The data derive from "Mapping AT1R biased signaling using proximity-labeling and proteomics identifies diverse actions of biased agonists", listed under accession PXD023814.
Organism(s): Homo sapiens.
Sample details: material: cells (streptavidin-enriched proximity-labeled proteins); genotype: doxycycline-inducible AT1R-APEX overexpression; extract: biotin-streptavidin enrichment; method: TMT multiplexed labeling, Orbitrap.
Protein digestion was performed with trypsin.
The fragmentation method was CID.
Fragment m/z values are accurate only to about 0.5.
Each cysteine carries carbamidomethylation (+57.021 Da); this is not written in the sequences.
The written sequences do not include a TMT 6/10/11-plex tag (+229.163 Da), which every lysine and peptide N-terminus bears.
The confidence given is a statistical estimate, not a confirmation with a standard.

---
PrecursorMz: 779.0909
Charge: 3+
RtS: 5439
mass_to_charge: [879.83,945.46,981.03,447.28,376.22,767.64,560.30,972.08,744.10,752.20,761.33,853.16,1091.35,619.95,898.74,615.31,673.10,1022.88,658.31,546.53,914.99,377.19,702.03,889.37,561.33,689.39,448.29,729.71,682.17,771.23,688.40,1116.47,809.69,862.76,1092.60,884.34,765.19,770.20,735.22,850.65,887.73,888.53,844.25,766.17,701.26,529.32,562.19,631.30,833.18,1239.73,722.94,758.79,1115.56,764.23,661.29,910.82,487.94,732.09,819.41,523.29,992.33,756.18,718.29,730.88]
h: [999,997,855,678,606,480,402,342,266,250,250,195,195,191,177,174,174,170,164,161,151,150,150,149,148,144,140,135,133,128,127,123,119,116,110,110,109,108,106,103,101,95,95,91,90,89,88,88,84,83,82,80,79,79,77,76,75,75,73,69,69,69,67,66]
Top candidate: SSSGILSMVFYTDSAIAK (0.99)
PTMs: only the fixed ones; Monoisotopic mass: 2334.2547 Da; Protein: Neuropilin-1 (NRP1, O14786); Protein positions: 238-255; Neutral mass: 2334.251 Da
Identified fragments: 376.22 is y1, 377.19 is y1 M+1, 447.28 is y2, 448.29 is y2 M+1, 546.53 is b9^2, 560.30 is y3, 561.33 is y3 M+1, 619.95 is b10^2, 631.30 is y4, 661.29 is b5, 701.26 is b11^2 or y5-NH3, 718.29 is y5, 752.20 is b12^2, 809.69 is b13^2, 853.16 is b14^2, 945.46 is b16^2, 992.33 is b8, 1091.35 is b9